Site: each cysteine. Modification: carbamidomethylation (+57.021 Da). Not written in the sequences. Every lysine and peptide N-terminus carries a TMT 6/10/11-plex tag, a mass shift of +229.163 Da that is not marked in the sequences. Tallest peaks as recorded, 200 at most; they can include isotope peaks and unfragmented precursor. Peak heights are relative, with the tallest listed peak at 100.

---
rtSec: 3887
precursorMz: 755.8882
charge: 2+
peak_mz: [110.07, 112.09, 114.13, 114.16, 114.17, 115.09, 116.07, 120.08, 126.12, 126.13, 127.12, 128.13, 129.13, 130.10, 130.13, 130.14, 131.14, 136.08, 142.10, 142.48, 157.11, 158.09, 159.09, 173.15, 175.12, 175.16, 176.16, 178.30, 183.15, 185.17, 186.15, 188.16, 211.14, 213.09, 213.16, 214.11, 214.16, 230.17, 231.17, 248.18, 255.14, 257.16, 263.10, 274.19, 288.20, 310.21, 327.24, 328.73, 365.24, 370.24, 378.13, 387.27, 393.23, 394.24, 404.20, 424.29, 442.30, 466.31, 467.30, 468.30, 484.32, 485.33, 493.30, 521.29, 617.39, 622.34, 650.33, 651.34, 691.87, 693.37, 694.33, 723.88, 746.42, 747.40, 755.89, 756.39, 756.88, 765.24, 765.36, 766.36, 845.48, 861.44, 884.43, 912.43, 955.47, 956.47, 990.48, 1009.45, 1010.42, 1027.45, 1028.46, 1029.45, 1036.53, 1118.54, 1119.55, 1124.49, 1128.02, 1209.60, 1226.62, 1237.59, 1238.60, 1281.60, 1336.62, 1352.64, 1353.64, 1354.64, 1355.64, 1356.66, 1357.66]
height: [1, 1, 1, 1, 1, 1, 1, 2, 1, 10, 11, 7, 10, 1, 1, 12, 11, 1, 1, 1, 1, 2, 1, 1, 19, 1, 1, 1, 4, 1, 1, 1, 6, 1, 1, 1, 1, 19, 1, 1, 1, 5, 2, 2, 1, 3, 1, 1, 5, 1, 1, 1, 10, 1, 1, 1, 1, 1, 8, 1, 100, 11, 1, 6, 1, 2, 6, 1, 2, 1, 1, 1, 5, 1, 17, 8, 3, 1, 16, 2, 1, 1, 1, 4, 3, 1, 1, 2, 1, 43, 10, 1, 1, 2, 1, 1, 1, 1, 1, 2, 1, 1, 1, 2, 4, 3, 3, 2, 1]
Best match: YQEDFDPLVR (99%)
Mods: only the fixed ones
Matched intensity: 88%
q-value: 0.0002
Precursor neutral mass: 1509.762 Da
Stretches of unproven order: none
Fragment ions:
* 112.09 = imm(R-17)
* 120.08 = imm(F)
* 126.12 = reporter ion
* 126.13 = reporter ion
* 127.12 = reporter ion
* 128.13 = reporter ion
* 129.13 = reporter ion
* 130.13 = reporter ion
* 130.14 = reporter ion
* 131.14 = reporter ion
* 136.08 = imm(Y)
* 157.11 = y1-18
* 158.09 = y1-17
* 175.12 = y1
* 183.15 = PL-28 internal
* 185.17 = LV-28 internal
* 211.14 = PL internal
* 213.09 = DP internal
* 213.16 = LV internal
* 230.17 = tag ion
* 231.17 = tag ion M+1
* 257.16 = y2-17
* 263.10 = DF internal
* 274.19 = y2
* 310.21 = PLV internal
* 365.24 = a1
* 370.24 = y3-17
* 378.13 = DFD internal
* 387.27 = y3
* 393.23 = b1
* 394.24 = b1 M+1
* 466.31 = y4-18
* 467.30 = y4-17
* 468.30 = y4-17 M+1
* 484.32 = y4
* 485.33 = y4 M+1
* 493.30 = a2
* 521.29 = b2
* 622.34 = a3
* 650.33 = b3
* 651.34 = b3 M+1
* 746.42 = y6
* 755.89 = p(2+)
* 756.39 = p(2+) M+1
* 765.36 = b4
* 766.36 = b4 M+1
* 861.44 = y7
* 884.43 = a5
* 912.43 = b5
* 990.48 = y8
* 1009.45 = b6-18
* 1027.45 = b6
* 1028.46 = b6 M+1
* 1118.54 = y9
* 1119.55 = y9 M+1
* 1209.60 = a8
* 1237.59 = b8
* 1238.60 = b8 M+1

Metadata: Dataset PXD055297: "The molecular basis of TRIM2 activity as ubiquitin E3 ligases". The study covers Homo sapiens and Mus musculus. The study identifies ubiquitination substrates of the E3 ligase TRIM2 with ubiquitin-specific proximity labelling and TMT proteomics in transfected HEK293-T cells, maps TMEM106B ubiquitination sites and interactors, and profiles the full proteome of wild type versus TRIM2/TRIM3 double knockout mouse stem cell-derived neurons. Conditions of this sample: method: TMT isobaric labelling, high pH reversed-phase fractionation, nanoLC-MS/MS DDA; fraction: fraction 7. Proteins were cut into peptides with trypsin. Peptide fragmentation: HCD.